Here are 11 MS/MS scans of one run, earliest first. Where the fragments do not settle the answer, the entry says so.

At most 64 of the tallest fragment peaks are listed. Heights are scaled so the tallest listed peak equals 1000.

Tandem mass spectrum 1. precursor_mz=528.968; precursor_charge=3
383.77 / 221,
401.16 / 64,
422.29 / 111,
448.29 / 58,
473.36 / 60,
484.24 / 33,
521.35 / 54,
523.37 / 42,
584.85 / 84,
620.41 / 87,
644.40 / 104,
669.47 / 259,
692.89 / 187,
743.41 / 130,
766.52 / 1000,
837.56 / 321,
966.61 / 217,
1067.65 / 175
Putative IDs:
* VTTDTTEAPPVKVVK 99%
Calculated monoisotopic mass: 1583.8770 Da; Bond coverage: 8 of 14; Measured neutral mass: 1583.882 Da
Annotation:
669.47 → y6+
766.52 → y7+ +P
383.77 → y7++
837.56 → y8+ +A
966.61 → y9+ +E
1067.65 → y10+ +T
584.85 → y11++ +T
692.89 → y13++ +TD
743.41 → y14++ +T
521.35 → internal PPVKV
620.41 → internal PPVKVV

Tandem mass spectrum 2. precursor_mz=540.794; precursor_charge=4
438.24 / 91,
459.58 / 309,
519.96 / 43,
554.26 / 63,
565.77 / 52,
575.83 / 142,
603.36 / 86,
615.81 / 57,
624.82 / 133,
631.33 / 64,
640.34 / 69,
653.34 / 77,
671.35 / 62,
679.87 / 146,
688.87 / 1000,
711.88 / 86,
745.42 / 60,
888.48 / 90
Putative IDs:
* EGQSIGVIPEGIDKNGKPH[Carbamidomethyl]K 25%
* EGQSIGVIPEGIDK[Carbamidomethyl]NGKPHK 5%
* EGQSIGVIPEGIDKNGK[Carbamidomethyl]PHK 5%
Same sequence; the site is what is uncertain.
Measured neutral mass: 2159.147 Da
Annotation, taking the likeliest candidate:
438.24 → y3+ +PH[Carbamidomethyl]K
575.83 → y10++
640.34 → y11++ +E
688.87 → y12++ +P
459.58 → y12+++
745.42 → y13++ +I
671.35 → b7+
631.33 → y11-H2O++
679.87 → y12-H2O++
554.26 → b6-H2O+
653.34 → b7-H2O+

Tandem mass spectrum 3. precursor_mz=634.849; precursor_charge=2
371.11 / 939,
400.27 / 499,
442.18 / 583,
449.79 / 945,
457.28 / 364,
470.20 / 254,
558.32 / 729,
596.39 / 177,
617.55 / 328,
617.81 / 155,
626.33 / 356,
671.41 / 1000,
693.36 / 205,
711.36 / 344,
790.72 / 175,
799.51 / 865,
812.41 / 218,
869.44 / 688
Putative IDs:
* PGDEAKITGPVGK 90%
Calculated monoisotopic mass: 1267.6772 Da; Bond coverage: 5 of 12; Measured neutral mass: 1267.683 Da
Annotation:
457.28 → y5+
558.32 → y6+ +T
671.41 → y7+ +I
799.51 → y8+ +K
470.20 → b5+
711.36 → b7+ +KI
812.41 → b8+ +T
869.44 → b9+ +G
693.36 → b7-H2O+
626.33 → precursor-NH3++

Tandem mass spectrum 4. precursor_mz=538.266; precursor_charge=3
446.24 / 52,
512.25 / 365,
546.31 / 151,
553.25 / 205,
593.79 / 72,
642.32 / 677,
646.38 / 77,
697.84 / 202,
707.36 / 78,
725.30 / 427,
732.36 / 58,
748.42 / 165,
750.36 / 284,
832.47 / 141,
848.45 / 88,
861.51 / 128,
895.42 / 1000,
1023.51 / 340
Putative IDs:
* LSEPYKGIGDC[Carbamidomethyl]FGR[Methyl] 75%
* LSEPYKGIGD[Methyl]C[Carbamidomethyl]FGR 15%
Same sequence; the site is what is uncertain.
Measured neutral mass: 1611.776 Da
Annotation, taking the likeliest candidate:
553.25 → y4+
725.30 → y6+ +GD
895.42 → y8+ +GI
1023.51 → y9+ +K
512.25 → y9++
593.79 → y10++ +Y
642.32 → y11++ +P
750.36 → y13++ +SE
697.84 → y12-H2O++
446.24 → internal PYKG

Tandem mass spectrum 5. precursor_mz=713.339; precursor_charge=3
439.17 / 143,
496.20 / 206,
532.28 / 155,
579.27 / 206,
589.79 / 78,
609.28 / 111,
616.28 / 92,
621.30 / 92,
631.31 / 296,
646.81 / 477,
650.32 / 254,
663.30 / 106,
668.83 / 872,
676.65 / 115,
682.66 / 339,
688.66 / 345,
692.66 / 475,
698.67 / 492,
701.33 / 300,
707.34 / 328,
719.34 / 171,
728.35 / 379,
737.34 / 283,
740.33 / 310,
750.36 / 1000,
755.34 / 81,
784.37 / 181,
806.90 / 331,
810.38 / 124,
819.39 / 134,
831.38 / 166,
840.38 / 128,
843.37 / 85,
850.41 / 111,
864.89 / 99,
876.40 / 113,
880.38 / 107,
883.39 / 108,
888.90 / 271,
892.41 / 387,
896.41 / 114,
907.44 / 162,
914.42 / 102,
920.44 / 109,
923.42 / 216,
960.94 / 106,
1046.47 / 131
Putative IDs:
* SLVDSLYGTDRGLSASSETR + an aluminium ion in place of three protons (+23.958 Da) (site open) 90%
Measured neutral mass: 2136.995 Da
Annotation:
579.27 → y5+
650.32 → y6+ +A
737.34 → y7+ +S
850.41 → y8+ +L
907.44 → y9+ +G
532.28 → y10++ +R
589.79 → y11++ +D
668.83 → y13++ +GT
750.36 → y14++ +Y
806.90 → y15++ +L
439.17 → b4+
616.28 → b11++
701.33 → b13++ +GL
719.34 → y7-H2O+
631.31 → y12-H2O++
960.94 → y18-NH3++
923.42 → b18-NH3++
707.34 → precursor-H2O+++

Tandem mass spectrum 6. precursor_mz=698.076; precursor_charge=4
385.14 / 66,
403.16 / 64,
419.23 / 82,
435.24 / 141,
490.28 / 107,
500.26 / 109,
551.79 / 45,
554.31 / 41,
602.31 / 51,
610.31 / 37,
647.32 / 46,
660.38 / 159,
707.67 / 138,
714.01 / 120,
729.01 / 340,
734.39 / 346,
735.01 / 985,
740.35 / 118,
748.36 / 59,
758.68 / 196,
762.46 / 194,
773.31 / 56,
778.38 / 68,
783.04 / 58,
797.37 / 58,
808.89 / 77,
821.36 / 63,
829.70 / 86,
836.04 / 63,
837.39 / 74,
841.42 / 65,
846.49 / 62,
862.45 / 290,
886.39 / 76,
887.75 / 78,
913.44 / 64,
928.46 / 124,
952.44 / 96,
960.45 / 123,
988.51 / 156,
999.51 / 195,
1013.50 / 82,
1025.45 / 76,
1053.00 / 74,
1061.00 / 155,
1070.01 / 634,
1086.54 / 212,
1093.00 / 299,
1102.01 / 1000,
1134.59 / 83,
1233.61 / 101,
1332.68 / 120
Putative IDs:
* ITADDAPGETW[Oxidation]HM[Oxidation]VFSHQGEIPYR 35%
* ITADDAP[Oxidation]GETWHM[Oxidation]VFSHQGEIPYR 25%
Same sequence; the site is what is uncertain.
Measured neutral mass: 2788.275 Da
Annotation, taking the likeliest candidate:
435.24 → y3+ +PYR
734.39 → y6+ +GEI
862.45 → y7+ +Q
999.51 → y8+ +H
500.26 → y8++
1086.54 → y9+ +S
1233.61 → y10+ +F
1332.68 → y11+ +V
740.35 → y12++ +M[Oxidation]
808.89 → y13++ +H
960.45 → y15++ +TW[Oxidation]
1102.01 → y18++ +PGE
735.01 → y18+++
758.68 → y19+++ +A
1070.01 → y18-CH4SO++
1093.00 → y18-H2O++

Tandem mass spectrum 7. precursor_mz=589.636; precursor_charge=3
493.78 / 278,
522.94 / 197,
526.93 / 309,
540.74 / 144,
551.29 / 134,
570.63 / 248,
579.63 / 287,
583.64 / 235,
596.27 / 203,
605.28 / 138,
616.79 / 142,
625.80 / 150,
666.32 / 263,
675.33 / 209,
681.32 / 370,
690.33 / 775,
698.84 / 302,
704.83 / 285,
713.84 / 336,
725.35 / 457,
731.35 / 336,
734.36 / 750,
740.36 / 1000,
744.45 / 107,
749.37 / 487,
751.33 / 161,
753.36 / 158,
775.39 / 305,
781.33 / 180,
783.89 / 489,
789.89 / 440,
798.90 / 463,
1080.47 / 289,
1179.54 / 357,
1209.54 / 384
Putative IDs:
* GLVASVDDLERAEVAAK, carrying an aluminium ion in place of three protons (+23.958 Da) at an undetermined site 90%
Measured neutral mass: 1765.886 Da
Annotation:
744.45 → y7+
493.78 → y9++ +LE
551.29 → y10++ +D
713.84 → y13++ +SVD[Cation:Al]
749.37 → y14++ +A
798.90 → y15++ +V
570.63 → y16+++ +L
781.33 → b8+
1179.54 → b11+ +LER
625.80 → b12++ +A
690.33 → b13++ +E
775.39 → b15++ +VA
704.83 → y13-H2O++
740.36 → y14-H2O++
789.89 → y15-H2O++
616.79 → b12-H2O++
681.32 → b13-H2O++
731.35 → b14-NH3++
583.64 → precursor-H2O+++

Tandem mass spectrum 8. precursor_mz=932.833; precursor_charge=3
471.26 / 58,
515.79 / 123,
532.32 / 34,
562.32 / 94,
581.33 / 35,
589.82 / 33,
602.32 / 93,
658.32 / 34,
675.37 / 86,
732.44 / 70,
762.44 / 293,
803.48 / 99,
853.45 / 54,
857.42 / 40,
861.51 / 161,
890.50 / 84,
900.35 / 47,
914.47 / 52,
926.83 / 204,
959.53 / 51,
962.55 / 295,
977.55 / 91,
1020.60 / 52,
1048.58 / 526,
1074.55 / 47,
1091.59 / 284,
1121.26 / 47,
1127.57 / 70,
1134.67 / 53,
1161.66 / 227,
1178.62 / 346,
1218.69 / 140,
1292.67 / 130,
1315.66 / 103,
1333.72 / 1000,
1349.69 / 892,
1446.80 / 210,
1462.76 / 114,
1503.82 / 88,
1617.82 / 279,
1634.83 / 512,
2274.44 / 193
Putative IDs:
* VRLYSIASSALGDLGNSETVSLC[Carbamidomethyl]VKR selected as M+1 99%
Calculated monoisotopic mass: 2794.4647 Da; Bond coverage: 17 of 25; Measured neutral mass: 2795.477 Da (M+1 peak)
Annotation:
562.32 → y4+
762.44 → y6+ +SL
861.51 → y7+ +V
962.55 → y8+ +T
1091.59 → y9+ +E
1178.62 → y10+ +S
589.82 → y10++
1292.67 → y11+ +N
1349.69 → y12+ +G
1462.76 → y13+ +L
1634.83 → y15+ +GD
532.32 → b4+
732.44 → b6+ +SI
803.48 → b7+ +A
890.50 → b8+ +S
977.55 → b9+ +S
1048.58 → b10+ +A
1161.66 → b11+ +L
581.33 → b11++
1218.69 → b12+ +G
1333.72 → b13+ +D
1446.80 → b14+ +L
1503.82 → b15+ +G
1074.55 → y9-NH3+
1617.82 → y15-NH3+
959.53 → b9-H2O+
515.79 → b10-H2O++
926.83 → precursor-NH3+++

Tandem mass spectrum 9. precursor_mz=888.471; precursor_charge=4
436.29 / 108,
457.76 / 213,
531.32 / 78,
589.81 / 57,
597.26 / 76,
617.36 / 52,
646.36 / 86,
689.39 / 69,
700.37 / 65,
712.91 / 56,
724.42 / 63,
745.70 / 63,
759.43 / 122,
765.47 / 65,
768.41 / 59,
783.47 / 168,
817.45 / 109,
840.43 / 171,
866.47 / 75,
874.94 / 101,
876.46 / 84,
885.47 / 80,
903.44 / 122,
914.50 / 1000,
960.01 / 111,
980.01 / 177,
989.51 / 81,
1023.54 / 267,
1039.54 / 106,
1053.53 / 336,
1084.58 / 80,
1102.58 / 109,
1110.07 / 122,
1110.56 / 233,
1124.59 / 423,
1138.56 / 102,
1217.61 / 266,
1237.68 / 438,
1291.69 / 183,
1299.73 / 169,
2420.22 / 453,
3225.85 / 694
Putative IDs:
* TYEEVKEEKLSEITPLSELLDSTPEAVETLR selected as M+2 90%
Calculated monoisotopic mass: 3547.8033 Da; Bond coverage: 8 of 30; Measured neutral mass: 3549.855 Da (M+2 peak)
Annotation:
617.36 → y5+
817.45 → y7+ +EA
914.50 → y8+ +P
457.76 → y8++
1102.58 → y10+ +ST
1217.61 → y11+ +D
840.43 → b14++
1053.53 → b18++
1110.07 → b19++ +L
1084.58 → y10-H2O+
980.01 → b17-H2O++

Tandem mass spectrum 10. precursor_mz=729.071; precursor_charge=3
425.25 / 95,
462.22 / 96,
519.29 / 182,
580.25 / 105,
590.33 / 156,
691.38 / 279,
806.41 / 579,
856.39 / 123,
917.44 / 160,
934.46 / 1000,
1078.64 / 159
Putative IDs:
* DLNPIKGLLTSVQDTASSVAR 90%
Calculated monoisotopic mass: 2184.1750 Da; Bond coverage: 5 of 20; Measured neutral mass: 2184.191 Da
Annotation:
519.29 → y5+
590.33 → y6+ +A
691.38 → y7+ +T
806.41 → y8+ +D
934.46 → y9+ +Q
917.44 → y9-NH3+

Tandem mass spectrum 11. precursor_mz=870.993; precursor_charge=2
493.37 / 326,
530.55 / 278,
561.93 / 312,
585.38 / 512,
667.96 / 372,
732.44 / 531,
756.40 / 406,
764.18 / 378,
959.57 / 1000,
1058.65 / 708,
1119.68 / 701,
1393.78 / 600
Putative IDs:
* LAYTSFVNLFPLLSR 90%
Calculated monoisotopic mass: 1739.9610 Da; Bond coverage: 5 of 14; Measured neutral mass: 1739.971 Da
Annotation:
585.38 → y5+
732.44 → y6+ +F
959.57 → y8+ +NL
1058.65 → y9+ +V
1393.78 → y12+ +TSF

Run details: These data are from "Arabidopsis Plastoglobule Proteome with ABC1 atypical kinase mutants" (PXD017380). The sample under study is from Arabidopsis thaliana. Thylakoids pelleted from leaf homogenate; plastoglobules released by sonication and floated on sucrose, lyophilized; SDS-PAGE, lanes cut into 7 or 9 slices, in-gel trypsin digestion; label-free nano-LC-MS/MS on Q Exactive. Sample details: strain: Col-0; time: 2.5 weeks growth; medium: soil, 16 hour photoperiod. The peptides result from digestion with trypsin. Recorded on Q Exactive.